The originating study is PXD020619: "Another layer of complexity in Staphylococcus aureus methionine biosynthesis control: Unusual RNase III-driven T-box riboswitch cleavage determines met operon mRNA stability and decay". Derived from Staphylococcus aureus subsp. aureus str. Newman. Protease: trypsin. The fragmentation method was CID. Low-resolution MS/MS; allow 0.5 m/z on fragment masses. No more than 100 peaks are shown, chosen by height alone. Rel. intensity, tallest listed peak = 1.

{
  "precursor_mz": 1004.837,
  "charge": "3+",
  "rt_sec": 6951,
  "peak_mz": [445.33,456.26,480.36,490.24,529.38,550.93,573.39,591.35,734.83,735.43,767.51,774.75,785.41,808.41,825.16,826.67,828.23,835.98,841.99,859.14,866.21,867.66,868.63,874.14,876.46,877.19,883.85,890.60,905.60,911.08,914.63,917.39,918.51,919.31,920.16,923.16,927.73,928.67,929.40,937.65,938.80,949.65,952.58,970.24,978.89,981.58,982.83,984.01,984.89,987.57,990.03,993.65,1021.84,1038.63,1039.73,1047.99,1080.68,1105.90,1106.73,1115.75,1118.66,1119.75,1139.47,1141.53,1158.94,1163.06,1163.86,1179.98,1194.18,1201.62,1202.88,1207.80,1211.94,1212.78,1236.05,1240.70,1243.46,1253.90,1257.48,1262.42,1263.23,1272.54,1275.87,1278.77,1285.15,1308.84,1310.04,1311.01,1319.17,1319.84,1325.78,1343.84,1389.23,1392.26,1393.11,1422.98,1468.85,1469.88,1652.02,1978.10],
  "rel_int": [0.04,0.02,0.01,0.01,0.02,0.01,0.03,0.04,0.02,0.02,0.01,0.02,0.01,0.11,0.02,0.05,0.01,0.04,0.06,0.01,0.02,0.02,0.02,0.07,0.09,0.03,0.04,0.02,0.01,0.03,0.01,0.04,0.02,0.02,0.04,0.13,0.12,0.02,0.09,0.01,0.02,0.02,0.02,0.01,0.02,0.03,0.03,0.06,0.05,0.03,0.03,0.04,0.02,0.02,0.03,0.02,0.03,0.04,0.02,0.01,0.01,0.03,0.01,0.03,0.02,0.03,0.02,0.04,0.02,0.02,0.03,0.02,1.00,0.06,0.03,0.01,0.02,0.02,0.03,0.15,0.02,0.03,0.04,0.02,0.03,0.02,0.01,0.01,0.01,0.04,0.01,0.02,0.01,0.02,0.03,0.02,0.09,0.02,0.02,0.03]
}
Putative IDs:
  VEFNTPDDQITTPYIVVVNGHIDPNSK [0.99]
Mods: none
Formula: C134H206N34O45
Theoretical neutral mass: 3011.4876 Da
Backbone bonds with an ion: 14 of 26
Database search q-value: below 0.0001
Protein match: Clumping factor A (clfA, Q53653)
Organism: Staphylococcus aureus
Observed mass: 3011.489 Da
Annotated peaks:
445.33 y4
867.66 y8
981.58 y9 +N
1080.68 y10 +V
826.67 y15 2+
877.19 y16 2+ +T
927.73 y17 2+ +T
984.01 y18 2+ +I
1047.99 y19 2+ +Q
1105.90 y20 2+ +D
1163.06 y21 2+ +D
1211.94 y22 2+ +P
808.41 y22 3+
1262.42 y23 2+ +T
841.99 y23 3+
1393.11 y25 2+ +FN
591.35 b5
923.16 y25-H2O 3+
573.39 b5-H2O
1141.53 b10-H2O
1275.87 b23-H2O 2+